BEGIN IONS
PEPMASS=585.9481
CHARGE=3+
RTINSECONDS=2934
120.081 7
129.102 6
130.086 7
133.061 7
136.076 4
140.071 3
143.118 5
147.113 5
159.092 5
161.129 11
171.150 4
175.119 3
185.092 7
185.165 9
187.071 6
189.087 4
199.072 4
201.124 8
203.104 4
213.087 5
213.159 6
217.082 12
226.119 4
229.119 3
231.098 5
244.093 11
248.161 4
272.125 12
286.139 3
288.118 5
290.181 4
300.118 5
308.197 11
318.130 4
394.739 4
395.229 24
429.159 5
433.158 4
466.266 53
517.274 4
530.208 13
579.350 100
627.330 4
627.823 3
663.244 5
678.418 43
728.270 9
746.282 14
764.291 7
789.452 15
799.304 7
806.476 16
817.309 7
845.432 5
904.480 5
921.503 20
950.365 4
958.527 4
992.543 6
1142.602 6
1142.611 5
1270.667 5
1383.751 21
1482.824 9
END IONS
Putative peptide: no reliable match

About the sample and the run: Species: Homo sapiens. Recorded for this sample: material: laser-microdissected glomeruli (FFPE kidney biopsy). Digested with trypsin.